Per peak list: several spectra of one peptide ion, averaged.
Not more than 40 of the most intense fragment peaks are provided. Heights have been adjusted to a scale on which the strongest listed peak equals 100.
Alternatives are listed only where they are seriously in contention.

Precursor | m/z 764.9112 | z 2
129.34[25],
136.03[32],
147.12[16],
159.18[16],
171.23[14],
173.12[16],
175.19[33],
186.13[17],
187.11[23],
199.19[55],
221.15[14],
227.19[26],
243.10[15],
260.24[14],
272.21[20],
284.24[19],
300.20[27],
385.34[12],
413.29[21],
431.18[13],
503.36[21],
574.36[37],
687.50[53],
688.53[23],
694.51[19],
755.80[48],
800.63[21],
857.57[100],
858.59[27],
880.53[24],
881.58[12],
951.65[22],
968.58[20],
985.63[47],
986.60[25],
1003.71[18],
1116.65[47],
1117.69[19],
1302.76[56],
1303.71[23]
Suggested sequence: LLGEMQGLLANVDR
Certainty: very strong, 99%
Mods: none; Chemical formula: C65H113N19O21S; Calculated mass: 1527.8079 Da; Residues the ladder does not order: N11-D13
Peak labels:
| m/z | ion |
|---|---|
| 175.19 | y1+ |
| 503.36 | y4+ |
| 574.36 | y5+ |
| 687.50 | y6+ |
| 800.63 | y7+ |
| 857.57 | y8+ |
| 985.63 | y9+ |
| 1116.65 | y10+ |
| 1302.76 | y12+ |
| 227.19 | b2+ |
| 284.24 | b3+ |
| 413.29 | b4+ |
| 272.21 | y2-H2O+ |
| 968.58 | y9-NH3+ |
| 199.19 | a2+ |
| 385.34 | a4+ |
| 755.80 | parent-H2O++ |
| 688.53 | y6+ M+1 |
| 858.59 | y8+ M+1 |
| 986.60 | y9+ M+1 |
| 1117.69 | y10+ M+1 |
| 1303.71 | y12+ M+1 |

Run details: Source species: Zea mays. The data were collected using HCD fragmentation. Fragment masses are of low resolution, good to about 0.5 m/z.